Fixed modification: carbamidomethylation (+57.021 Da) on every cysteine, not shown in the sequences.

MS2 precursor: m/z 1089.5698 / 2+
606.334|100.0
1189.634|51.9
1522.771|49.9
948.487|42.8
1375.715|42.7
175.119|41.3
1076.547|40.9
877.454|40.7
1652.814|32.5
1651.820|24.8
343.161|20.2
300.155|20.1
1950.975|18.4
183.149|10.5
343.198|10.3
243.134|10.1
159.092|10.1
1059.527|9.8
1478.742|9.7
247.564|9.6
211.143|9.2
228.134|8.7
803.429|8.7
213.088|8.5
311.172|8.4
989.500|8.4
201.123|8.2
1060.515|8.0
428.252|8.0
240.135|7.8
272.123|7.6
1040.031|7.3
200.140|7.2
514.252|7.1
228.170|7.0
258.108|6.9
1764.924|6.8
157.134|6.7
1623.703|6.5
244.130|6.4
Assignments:
immonium W: 159.092
y1: 175.119
internal QV-CO: 200.140
b2-NH3: 211.143
internal QV: 228.134
b2: 228.170
internal LE: 243.134
internal KD: 244.130
internal GVD: 272.123
internal DAL: 300.155
internal AGVD: 343.161
b3: 343.198
internal KDAL: 428.252
y5: 606.334
b7: 803.429
y8: 877.454
y9: 948.487
b8: 989.500
y18 2+: 1040.031
y10-NH3: 1059.527
y10: 1076.547
y11: 1189.634
y12: 1375.715
y13: 1522.771
y14: 1651.820
y14 M+1: 1652.814
y15: 1764.924
y17: 1950.975
Suggested sequence: VKDALEFWLQAGVDGFQVR, probability 99%
Modified residues: none; Cleavages seen: 13 of 18; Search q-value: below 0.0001; Protein: Amino acid transporter heavy chain SLC3A2 (SLC3A2, P08195); Taxon: Homo sapiens; Observed mass: 2177.125 Da; Order taken from the database: G12-D14, G15-V18

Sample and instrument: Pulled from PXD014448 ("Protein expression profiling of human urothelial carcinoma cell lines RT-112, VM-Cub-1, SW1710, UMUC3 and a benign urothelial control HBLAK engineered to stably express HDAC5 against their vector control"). Derived from Homo sapiens. Cells lysed in urea/thiourea/CHAPS buffer, proteins stacked in acrylamide gel, in-gel trypsin digestion; label-free LC-MS on Ultimate 3000 RSLC with 2 h gradient and Q Exactive Plus, data-dependent top10; MaxQuant LFQ. The sample: strain: RT-112; material: cultured cells; genotype: empty vector control; health: urothelial carcinoma; medium: DMEM GlutaMAX with 10% fetal calf serum. The enzyme used for digestion was trypsin. How were the ions fragmented? By HCD.